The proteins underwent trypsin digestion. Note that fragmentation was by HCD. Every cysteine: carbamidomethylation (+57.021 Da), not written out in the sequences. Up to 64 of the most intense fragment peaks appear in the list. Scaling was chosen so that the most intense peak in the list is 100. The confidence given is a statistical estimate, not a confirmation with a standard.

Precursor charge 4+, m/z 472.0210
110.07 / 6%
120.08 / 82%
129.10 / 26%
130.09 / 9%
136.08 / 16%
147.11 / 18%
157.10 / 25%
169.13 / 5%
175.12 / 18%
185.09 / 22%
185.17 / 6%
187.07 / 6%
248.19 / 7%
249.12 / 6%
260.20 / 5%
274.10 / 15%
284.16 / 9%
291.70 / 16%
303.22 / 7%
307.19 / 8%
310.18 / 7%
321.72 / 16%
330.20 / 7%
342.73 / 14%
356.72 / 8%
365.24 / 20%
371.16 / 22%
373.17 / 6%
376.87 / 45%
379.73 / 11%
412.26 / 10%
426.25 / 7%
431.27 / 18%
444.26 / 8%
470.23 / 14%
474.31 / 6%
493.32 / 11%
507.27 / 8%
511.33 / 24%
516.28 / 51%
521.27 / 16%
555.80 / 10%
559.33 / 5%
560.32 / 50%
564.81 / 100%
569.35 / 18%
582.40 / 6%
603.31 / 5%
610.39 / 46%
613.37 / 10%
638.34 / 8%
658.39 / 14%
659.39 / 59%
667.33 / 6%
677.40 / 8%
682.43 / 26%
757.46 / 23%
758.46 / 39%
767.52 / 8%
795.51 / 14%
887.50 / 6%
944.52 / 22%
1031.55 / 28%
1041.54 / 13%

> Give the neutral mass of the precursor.
1884.055 Da, i.e. (m/z − 1.00728) × 4.

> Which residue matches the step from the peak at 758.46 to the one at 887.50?
The gap amounts to 129.04; the matching residue is glutamate (E) at residue mass 129.04.

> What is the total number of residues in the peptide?
17 residues in total.

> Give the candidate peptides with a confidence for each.
SPVKVVFPSGEVVEQKR
Probability correct: 99%
Also possible: -

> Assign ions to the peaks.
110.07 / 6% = ?
120.08 / 82% = imm F
129.10 / 26% = ?
130.09 / 9% = ?
136.08 / 16% = ?
147.11 / 18% = ?
157.10 / 25% = a2
169.13 / 5% = ?
175.12 / 18% = y1
185.09 / 22% = b2
185.17 / 6% = ?
187.07 / 6% = int(GE)
248.19 / 7% = ?
249.12 / 6% = ?
260.20 / 5% = ?
274.10 / 15% = int(SGE)
284.16 / 9% = b3
291.70 / 16% = ?
303.22 / 7% = y2
307.19 / 8% = ?
310.18 / 7% = ?
321.72 / 16% = ?
330.20 / 7% = y5^2+
342.73 / 14% = ?
356.72 / 8% = ?
365.24 / 20% = ?
371.16 / 22% = int(PSGE)
373.17 / 6% = int(SGEV)
376.87 / 45% = y10^3+
379.73 / 11% = y6^2+
412.26 / 10% = b4
426.25 / 7% = ?
431.27 / 18% = y3
444.26 / 8% = y7^2+
470.23 / 14% = int(PSGEV)
474.31 / 6% = int(KVVF)
493.32 / 11% = b5-H2O
507.27 / 8% = y9-H2O^2+
511.33 / 24% = b5
516.28 / 51% = y9^2+
521.27 / 16% = ?
555.80 / 10% = b11-NH3^2+
559.33 / 5% = ?
560.32 / 50% = y4
564.81 / 100% = y10^2+
569.35 / 18% = ?
582.40 / 6% = a6
603.31 / 5% = ?
610.39 / 46% = b6
613.37 / 10% = ?
638.34 / 8% = y11^2+
658.39 / 14% = ?
659.39 / 59% = y5
667.33 / 6% = ?
677.40 / 8% = ?
682.43 / 26% = ?
757.46 / 23% = b7
758.46 / 39% = y6
767.52 / 8% = ?
795.51 / 14% = ?
887.50 / 6% = y7
944.52 / 22% = y8
1031.55 / 28% = y9
1041.54 / 13% = ?

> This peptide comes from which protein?
rRNA methyltransferase 3, mitochondrial (MRM3, Q9HC36), residues 36 to 52.